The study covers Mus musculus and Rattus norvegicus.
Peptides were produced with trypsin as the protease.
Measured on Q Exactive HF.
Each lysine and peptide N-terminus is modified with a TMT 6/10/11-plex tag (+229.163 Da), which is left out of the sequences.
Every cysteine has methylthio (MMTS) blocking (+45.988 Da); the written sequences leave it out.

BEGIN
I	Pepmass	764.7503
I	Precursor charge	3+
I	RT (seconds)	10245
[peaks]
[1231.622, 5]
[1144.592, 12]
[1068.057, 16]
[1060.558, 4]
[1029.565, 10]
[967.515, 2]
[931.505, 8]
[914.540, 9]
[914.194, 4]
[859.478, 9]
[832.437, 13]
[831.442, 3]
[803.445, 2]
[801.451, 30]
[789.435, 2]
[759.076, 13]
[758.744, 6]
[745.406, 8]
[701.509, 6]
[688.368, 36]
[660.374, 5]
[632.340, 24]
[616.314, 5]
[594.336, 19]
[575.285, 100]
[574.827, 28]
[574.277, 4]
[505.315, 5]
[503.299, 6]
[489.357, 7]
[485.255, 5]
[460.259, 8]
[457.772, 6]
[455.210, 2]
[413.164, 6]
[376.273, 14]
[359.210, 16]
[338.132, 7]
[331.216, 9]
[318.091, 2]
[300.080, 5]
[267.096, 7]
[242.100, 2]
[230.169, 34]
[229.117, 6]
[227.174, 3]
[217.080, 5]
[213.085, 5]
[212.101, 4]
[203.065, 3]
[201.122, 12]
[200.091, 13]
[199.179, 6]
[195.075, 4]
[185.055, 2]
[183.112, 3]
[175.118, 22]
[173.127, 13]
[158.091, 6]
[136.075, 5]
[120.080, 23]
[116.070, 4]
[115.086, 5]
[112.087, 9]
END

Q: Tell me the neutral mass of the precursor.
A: First m/z − 1.00728, then × 3: 2291.229 Da.

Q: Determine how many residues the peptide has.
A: Peptide length = 18 residues.

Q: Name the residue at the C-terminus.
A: Arginine (R).

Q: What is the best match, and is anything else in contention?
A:
1. ETDLLLDDSLVSLFGNRR [very high, 99%]

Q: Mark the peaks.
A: R-NH3 immonium (112.087); F immonium (120.080); y1-NH3 (158.091); internal SL-CO (173.127); y1 (175.118); internal SL-H2O (183.112); internal DS-H2O (185.055); internal LL-CO (199.179); internal SL (201.122); internal DS (203.065); internal TD (217.080); internal LL (227.174); internal DL (229.117); tag ion (230.169); internal DDS-H2O (300.080); internal DDS (318.091); y2 (331.216); b1 (359.210); b2 (460.259); y4-NH3 (485.255); y10^2 (574.827); b3 (575.285); y11^2 (632.340); a4 (660.374); b4 (688.368); y6-NH3 (745.406); p-H2O^3 (758.744); p-NH3^3 (759.076); b5 (801.451); y7-NH3 (832.437); y15^2 (859.478); b6 (914.540); y8-NH3 (931.505); y17^2 (967.515); b7 (1029.565); b8 (1144.592); b9 (1231.622)

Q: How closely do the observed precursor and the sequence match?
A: Calculated m/z: 764.7514; error: -1.5 ppm.